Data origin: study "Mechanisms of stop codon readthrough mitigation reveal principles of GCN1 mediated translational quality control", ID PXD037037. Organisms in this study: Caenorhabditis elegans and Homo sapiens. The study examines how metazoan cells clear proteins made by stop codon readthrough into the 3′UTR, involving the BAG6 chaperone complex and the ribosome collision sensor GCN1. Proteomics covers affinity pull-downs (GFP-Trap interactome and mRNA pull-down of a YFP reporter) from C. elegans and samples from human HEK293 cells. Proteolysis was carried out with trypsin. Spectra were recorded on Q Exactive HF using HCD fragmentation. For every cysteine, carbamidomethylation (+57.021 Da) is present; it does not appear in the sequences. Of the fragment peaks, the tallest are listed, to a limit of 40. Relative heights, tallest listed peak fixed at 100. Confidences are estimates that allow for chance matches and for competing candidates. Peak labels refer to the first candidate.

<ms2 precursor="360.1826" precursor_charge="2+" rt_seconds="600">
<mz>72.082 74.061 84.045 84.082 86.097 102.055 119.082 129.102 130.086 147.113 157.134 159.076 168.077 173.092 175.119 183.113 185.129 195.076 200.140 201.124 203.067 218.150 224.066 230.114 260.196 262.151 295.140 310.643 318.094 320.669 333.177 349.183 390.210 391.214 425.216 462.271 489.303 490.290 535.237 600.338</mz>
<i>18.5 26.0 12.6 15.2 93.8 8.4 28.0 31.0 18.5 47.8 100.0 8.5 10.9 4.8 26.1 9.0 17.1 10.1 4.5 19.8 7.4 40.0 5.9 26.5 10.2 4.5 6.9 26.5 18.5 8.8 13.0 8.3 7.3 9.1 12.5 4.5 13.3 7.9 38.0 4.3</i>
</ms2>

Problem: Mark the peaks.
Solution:
147.113 y1
218.150 y2
333.177 y3
535.237 y5
185.129 b2
129.102 y1-H2O
130.086 y1-NH3
200.140 y2-H2O
201.124 y2-NH3
157.134 a2
203.067 int SD
318.094 int SDD
84.082 imm(K-NH3)
86.097 imm(L/I)

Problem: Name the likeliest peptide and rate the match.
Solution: ALSDDAK (probable, 95%)

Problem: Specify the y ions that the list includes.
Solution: y1, y2, y3 and y5.